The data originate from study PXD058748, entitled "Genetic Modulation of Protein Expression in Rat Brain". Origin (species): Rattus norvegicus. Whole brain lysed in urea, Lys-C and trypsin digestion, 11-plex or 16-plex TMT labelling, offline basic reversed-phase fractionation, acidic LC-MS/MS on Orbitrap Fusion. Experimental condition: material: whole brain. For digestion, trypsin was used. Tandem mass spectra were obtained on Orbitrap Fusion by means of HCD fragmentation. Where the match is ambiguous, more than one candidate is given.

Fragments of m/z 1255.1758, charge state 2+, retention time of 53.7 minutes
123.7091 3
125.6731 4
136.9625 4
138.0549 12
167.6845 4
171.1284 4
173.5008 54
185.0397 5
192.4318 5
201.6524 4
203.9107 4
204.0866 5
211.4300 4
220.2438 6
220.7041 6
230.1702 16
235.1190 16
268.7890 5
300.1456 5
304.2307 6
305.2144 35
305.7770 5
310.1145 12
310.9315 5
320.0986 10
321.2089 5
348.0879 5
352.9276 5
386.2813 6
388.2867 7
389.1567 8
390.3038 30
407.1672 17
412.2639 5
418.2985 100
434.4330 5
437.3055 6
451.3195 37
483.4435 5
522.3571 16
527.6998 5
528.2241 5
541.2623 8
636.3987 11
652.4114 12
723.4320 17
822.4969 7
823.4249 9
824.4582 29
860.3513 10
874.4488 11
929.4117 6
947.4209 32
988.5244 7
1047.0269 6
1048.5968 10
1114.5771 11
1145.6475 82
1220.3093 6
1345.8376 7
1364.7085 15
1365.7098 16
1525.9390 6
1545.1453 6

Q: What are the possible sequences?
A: (+304.21)-IPHGDPQSLDPPEVSNAK(+304.21)
Confidence: secure, 99%

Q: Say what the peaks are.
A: 235.1190 -> internal PH; 305.2144 -> intact tag; 310.1145 -> internal HGD; 390.3038 -> a1; 407.1672 -> internal PHGD; 418.2985 -> b1; 451.3195 -> y1; 522.3571 -> y2; 541.2623 -> internal PQSLD; 636.3987 -> y3; 652.4114 -> b3; 723.4320 -> y4; 822.4969 -> y5; 824.4582 -> b5; 1048.5968 -> y7; 1145.6475 -> y8; 1364.7085 -> b10; 1365.7098 -> b10 13C

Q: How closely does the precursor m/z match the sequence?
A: Theoretical m/z 1255.1808; mass error -3.9 ppm.

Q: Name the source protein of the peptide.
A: A-type potassium channel modulatory protein DPP6 (Dpp6, P46101), residues 218 to 235.

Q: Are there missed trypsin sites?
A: It has none.